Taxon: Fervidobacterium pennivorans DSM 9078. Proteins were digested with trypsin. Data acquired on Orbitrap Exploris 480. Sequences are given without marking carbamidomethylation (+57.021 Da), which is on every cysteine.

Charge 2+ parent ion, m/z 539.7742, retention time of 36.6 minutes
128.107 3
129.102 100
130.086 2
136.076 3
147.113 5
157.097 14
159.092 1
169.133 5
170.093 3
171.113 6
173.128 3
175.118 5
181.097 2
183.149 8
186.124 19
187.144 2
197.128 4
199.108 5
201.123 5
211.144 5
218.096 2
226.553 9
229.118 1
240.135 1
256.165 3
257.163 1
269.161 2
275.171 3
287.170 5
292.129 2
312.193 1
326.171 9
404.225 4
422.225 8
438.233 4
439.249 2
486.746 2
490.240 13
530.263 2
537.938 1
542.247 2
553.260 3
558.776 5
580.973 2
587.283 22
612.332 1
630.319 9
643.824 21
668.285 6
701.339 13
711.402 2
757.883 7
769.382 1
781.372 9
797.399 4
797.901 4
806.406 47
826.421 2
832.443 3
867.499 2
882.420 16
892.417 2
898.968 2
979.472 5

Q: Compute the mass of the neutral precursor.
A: The expression (m/z − 1.00728) × 2 evaluates to 1077.534 Da.

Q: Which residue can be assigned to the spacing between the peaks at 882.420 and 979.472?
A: Delta = 97.052; match: proline (P) (residue mass 97.053).

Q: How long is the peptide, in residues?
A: It has 9 residues.

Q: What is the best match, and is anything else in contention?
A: VPTIDDYQK
Confidence in the match: very high

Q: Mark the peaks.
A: 129.102 is y1-H2O | 130.086 is y1-NH3 | 136.076 is immonium Y | 147.113 is y1 | 169.133 is a2 | 197.128 is b2 | 275.171 is y2 | 438.233 is y3 | 490.240 is y8^2 | 553.260 is y4 | 668.285 is y5 | 781.372 is y6 | 882.420 is y7 | 979.472 is y8

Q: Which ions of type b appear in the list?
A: b2.

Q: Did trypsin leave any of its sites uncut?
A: Zero missed sites.

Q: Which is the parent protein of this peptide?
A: Uncharacterized protein (Ferpe_0322, H9UAC0), residues 283 to 291.